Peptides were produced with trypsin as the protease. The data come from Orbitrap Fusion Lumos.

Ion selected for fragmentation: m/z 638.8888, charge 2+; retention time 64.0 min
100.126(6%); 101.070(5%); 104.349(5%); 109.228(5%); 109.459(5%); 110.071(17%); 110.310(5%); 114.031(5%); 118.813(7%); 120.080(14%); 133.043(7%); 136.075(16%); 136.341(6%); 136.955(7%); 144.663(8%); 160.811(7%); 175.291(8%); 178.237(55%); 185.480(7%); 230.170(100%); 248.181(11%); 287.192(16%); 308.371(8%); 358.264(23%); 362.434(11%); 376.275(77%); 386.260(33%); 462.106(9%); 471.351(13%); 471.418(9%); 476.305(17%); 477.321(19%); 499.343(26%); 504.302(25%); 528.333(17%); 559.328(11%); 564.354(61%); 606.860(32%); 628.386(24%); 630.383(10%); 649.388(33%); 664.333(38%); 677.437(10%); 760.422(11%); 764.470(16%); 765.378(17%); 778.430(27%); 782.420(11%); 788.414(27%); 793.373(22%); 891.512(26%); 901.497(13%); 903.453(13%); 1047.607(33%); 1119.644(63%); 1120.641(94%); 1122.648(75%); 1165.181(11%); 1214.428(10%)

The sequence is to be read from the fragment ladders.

For the precursor at m/z 638.8888 in charge state 2+, the neutral mass is 1275.763 Da.

For the y series, read from the C-terminus and start from water plus a proton (19.018):
y1 376.275: +357.257 = K(+229.16)
y3 649.388: +273.113 = possibly C(+57.02) + L/I, or S + W (order not shown)
y4 778.430: +129.042 = E
y5 891.512: +113.082 = L/I
Whole peptide (MH+) minus the last y ion: 385.26 = possibly R, or G + V, after taking off the terminal +229.16 (order not shown)

b series, N-terminal end first, starting from the mass of a proton (1.007):
b1 287.192: +286.185 = G with the terminal +229.16
b2 386.260: +99.068 = V
b3 499.343: +113.083 = L/I
b4 628.386: +129.043 = E
b5 788.414: +160.028 = C(+57.02)
b6 901.497: +113.083 = L/I
Remainder from the last b ion to MH+ minus water: 357.26 = K(+229.16)

Assigned peptide [TMT6plex]-GVIEC[Carbamidomethyl]LK[TMT6plex], theoretical mass 1275.763 Da. These steps cannot tell L from I.

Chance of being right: 99%
Fragment assignments:
- intact tag, 230.170
- y1, 376.275
- b2, 386.260
- y3, 649.388
- b5, 788.414
- y4, 778.430
- y5, 891.512
- b3, 499.343
- b4, 628.386
- a2, 358.264
- b1, 287.192
- a3, 471.351
- b6, 901.497
- y4-18, 760.422
- imm. C(cam), 133.043